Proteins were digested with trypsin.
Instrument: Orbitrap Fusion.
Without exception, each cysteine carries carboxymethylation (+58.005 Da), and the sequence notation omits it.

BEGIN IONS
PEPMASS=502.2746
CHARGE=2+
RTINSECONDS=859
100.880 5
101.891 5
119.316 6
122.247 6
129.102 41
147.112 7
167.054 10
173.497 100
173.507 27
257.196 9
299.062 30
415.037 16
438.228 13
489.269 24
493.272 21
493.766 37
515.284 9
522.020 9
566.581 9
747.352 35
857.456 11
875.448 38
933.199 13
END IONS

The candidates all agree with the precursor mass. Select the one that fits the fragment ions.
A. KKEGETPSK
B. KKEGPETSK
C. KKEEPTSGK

C. Per candidate, the matched b and y ions number 5 for A, 5 for B and 7 for C.

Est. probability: 0.99
Annotated peaks: 147.112 = y1, 489.269 = y5, 747.352 = y7, 875.448 = y8, 438.228 = y8^2, 257.196 = b2, 515.284 = b4, 129.102 = y1-H2O, 493.272 = precursor-H2O^2, 493.766 = precursor-NH3^2